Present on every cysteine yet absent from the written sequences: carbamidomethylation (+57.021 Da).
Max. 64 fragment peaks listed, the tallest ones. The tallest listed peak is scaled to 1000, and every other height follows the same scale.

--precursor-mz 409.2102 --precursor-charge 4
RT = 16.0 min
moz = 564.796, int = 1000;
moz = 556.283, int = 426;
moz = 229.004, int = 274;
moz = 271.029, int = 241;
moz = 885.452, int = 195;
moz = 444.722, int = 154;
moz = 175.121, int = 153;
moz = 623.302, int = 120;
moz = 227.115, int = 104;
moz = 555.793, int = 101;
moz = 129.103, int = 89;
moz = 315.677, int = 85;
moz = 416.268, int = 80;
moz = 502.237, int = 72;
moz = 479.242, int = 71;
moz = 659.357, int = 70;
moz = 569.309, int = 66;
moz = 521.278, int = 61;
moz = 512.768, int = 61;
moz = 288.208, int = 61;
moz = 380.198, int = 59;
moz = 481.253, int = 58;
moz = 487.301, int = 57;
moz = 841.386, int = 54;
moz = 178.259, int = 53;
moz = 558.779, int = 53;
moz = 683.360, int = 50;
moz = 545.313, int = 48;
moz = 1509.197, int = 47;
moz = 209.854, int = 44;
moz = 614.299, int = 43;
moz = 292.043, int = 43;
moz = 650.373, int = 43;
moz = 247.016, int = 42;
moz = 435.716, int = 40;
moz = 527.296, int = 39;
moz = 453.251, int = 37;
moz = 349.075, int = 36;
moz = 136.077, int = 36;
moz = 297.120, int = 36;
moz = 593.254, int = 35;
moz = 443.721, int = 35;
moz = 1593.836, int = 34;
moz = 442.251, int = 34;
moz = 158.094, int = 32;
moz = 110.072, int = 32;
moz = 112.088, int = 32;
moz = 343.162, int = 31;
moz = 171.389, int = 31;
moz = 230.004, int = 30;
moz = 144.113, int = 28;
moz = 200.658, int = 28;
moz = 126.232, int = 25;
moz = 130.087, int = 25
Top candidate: IM[+15.9949]KELDEEGNQRR
Conf.: confident, 99%
Modified residues: oxidation on M2 | Monoisotopic mass: 1632.7890 Da | Precursor error: +13.9 ppm | Explained intensity: 17% | Cleavages seen: 7 of 12 | Protein match: Rho-associated protein kinase 1 (ROCK1, Q13464) | Organism: Homo sapiens | Observed mass: 1632.812 Da | Stretches of unproven order: I1-K3, G9-R12
Peak assignments:
moz = 564.796, int = 1000, assignment = none;
moz = 556.283, int = 426, assignment = none;
moz = 229.004, int = 274, assignment = none;
moz = 271.029, int = 241, assignment = none;
moz = 885.452, int = 195, assignment = none;
moz = 444.722, int = 154, assignment = y7(2+);
moz = 175.121, int = 153, assignment = y1;
moz = 623.302, int = 120, assignment = y10(2+);
moz = 227.115, int = 104, assignment = none;
moz = 555.793, int = 101, assignment = none;
moz = 129.103, int = 89, assignment = none;
moz = 315.677, int = 85, assignment = y5(2+);
moz = 416.268, int = 80, assignment = none;
moz = 502.237, int = 72, assignment = y8(2+);
moz = 479.242, int = 71, assignment = none;
moz = 659.357, int = 70, assignment = none;
moz = 569.309, int = 66, assignment = none;
moz = 521.278, int = 61, assignment = none;
moz = 512.768, int = 61, assignment = none;
moz = 288.208, int = 61, assignment = none;
moz = 380.198, int = 59, assignment = y6(2+);
moz = 481.253, int = 58, assignment = none;
moz = 487.301, int = 57, assignment = none;
moz = 841.386, int = 54, assignment = none;
moz = 178.259, int = 53, assignment = none;
moz = 558.779, int = 53, assignment = y9(2+);
moz = 683.360, int = 50, assignment = none;
moz = 545.313, int = 48, assignment = none;
moz = 1509.197, int = 47, assignment = none;
moz = 209.854, int = 44, assignment = none;
moz = 614.299, int = 43, assignment = y10-H2O(2+);
moz = 292.043, int = 43, assignment = none;
moz = 650.373, int = 43, assignment = none;
moz = 247.016, int = 42, assignment = none;
moz = 435.716, int = 40, assignment = y7-H2O(2+);
moz = 527.296, int = 39, assignment = none;
moz = 453.251, int = 37, assignment = none;
moz = 349.075, int = 36, assignment = none;
moz = 136.077, int = 36, assignment = none;
moz = 297.120, int = 36, assignment = none;
moz = 593.254, int = 35, assignment = none;
moz = 443.721, int = 35, assignment = none;
moz = 1593.836, int = 34, assignment = none;
moz = 442.251, int = 34, assignment = none;
moz = 158.094, int = 32, assignment = y1-NH3;
moz = 110.072, int = 32, assignment = none;
moz = 112.088, int = 32, assignment = immonium R-NH3;
moz = 343.162, int = 31, assignment = none;
moz = 171.389, int = 31, assignment = none;
moz = 230.004, int = 30, assignment = none;
moz = 144.113, int = 28, assignment = none;
moz = 200.658, int = 28, assignment = none;
moz = 126.232, int = 25, assignment = none;
moz = 130.087, int = 25, assignment = none
Probably co-isolated: VSRPENEQLR (3+), giving y2 at 288.208, y3 at 416.268, y4 at 545.313, b5 at 569.309, y5 at 659.357, y7 at 885.452

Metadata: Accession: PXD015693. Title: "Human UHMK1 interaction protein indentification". Species: Homo sapiens. Protease used: trypsin. Dissociation method: HCD.